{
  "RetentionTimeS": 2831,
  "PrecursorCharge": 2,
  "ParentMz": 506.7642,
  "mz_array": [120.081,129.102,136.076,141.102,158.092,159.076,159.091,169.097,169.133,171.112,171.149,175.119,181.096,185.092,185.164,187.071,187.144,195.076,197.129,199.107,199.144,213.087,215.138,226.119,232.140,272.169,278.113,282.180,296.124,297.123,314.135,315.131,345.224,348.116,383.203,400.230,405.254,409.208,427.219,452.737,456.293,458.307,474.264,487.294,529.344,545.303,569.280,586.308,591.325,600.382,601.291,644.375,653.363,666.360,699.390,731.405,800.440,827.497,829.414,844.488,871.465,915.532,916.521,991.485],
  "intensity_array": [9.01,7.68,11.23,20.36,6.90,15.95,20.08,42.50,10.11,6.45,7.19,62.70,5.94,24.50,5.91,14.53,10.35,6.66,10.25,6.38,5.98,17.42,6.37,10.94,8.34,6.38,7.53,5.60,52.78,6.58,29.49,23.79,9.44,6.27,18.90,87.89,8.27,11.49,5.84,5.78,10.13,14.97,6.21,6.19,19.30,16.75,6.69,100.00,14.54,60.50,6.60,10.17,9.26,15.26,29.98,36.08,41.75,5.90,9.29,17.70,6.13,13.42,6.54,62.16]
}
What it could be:
- DPTLWPQR, 0.99
Chemical formula: C46H69N13O13 | Theoretical neutral mass: 1011.5138 Da | Precursor error: +0.1 ppm | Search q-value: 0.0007 | Protein's organism: Mycobacterium tuberculosis | Neutral mass: 1011.514 Da | Order not fixed by the main ion series: D1-P2, P6-Q7
What each peak is:
y1-NH3	158.092
Imm-W	159.091
internal PT-CO	171.112
y1	175.119
internal PT-H2O	181.096
a2	185.092
internal TL-CO	187.144
b2-H2O	195.076
internal TL-H2O	197.129
internal PT	199.107
b2	213.087
internal TL	215.138
internal PQ	226.119
b3-H2O	296.124
b3-H2O isotope	297.123
b3	314.135
y3-NH3	383.203
y3	400.230
b4-H2O	409.208
b4	427.219
y4-NH3	569.280
y4	586.308
y5	699.390
y6	800.440
Probably co-isolated: DAQVAALIGR [z=2] - b2 187.071, y2 232.140, b3 315.131, y3 345.224, y4 458.307, y5 529.344, y6 600.382

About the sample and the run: In terms of species, the sample is from Mycobacterium tuberculosis TBR27. Proteolysis was carried out with trypsin. The peptides were measured on Q Exactive.